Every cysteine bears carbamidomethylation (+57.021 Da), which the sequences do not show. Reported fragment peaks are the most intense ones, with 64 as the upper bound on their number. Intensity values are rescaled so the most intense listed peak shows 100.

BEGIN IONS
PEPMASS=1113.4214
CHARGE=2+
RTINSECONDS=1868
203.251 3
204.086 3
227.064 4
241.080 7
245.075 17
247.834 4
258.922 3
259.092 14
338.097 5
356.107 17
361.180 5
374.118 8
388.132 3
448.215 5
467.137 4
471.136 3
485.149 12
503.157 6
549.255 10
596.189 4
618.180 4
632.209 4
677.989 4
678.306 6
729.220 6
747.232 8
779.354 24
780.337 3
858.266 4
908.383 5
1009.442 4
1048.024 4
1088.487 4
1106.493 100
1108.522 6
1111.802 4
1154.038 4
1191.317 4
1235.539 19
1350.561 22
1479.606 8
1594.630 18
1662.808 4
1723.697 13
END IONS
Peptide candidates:
  EDEEEDEDEPTETETSGER, 0.99
Theoretical neutral mass: 2224.8251 Da | Error: +1.4 ppm | Bonds covered: 15 of 18 | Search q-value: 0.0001 | Source protein: Proline-rich AKT1 substrate 1 (Akt1s1, Q9D1F4) | Precursor neutral mass: 2224.828 Da | Stretches of unproven order: E1-D2, G17-R19
Peaks accounted for:
- 227.064: b2-18
- 241.080: int EE-18
- 245.075: b2
- 259.092: int EE
- 356.107: b3-18
- 361.180: y3
- 374.118: b3
- 388.132: int EEE
- 448.215: y4
- 485.149: b4-18
- 503.157: b4
- 549.255: y5
- 632.209: b5
- 678.306: y6
- 729.220: b6-18
- 747.232: b6
- 779.354: y7
- 858.266: b7-18
- 908.383: y8
- 1009.442: y9
- 1088.487: y10-18
- 1106.493: y10
- 1235.539: y11
- 1350.561: y12
- 1479.606: y13
- 1594.630: y14
- 1723.697: y15

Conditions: Origin (species): Mus musculus. The sample: material: whole brain; genotype: microglia-specific Grb2 knockout (Cx3cr1-Cre Grb2 fl/fl); health: hydrocephalus. Protein digestion was performed with trypsin. Acquired on Q Exactive Plus with HCD.